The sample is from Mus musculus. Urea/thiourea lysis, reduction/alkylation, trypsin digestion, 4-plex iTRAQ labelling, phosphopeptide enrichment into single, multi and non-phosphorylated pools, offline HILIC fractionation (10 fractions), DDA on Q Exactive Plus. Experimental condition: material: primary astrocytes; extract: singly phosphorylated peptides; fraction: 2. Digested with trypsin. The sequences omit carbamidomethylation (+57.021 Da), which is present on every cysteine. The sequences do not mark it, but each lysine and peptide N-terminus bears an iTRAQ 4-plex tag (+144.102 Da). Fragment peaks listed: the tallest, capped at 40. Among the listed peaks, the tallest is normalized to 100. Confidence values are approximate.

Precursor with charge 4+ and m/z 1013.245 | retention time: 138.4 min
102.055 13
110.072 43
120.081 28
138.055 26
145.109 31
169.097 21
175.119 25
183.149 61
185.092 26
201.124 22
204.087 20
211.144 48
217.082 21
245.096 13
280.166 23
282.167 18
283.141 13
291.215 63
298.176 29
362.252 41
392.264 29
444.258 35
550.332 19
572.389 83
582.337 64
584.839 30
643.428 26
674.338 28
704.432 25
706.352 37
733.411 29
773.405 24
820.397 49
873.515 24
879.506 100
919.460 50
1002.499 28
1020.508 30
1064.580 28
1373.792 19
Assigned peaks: y1 at 291.215, y2 at 362.252, y4 at 572.389, y5 at 643.428, y7 at 873.515, b3 at 444.258, b5 at 706.352, b6 at 820.397, b7 at 919.460, b8-H3PO4 at 1002.499, int(PLS-H2O) at 280.166, int(PLS) at 298.176, Imm-E at 102.055, Imm-F at 120.081, intact tag at 145.109
Hits:
#1 VAEFN(+0.98)NVT(+79.97)PLSEEEVTSVKDM(+15.99)SPSAETEAPLAK at M+1	0.90
Mods: deamidation on N5, phosphorylation on T8 and oxidation on M21
Formula: C163[13C]9H279N39[15N]3O65PS
Calculated monoisotopic mass: 4047.9489 Da
Intensity explained: 42%
Backbone bonds with an ion: 9 of 32
Protein match: Microtubule-associated protein 4 (Map4, P27546)
Species: Mus musculus
Observed mass: 4048.951 Da (M+1 peak)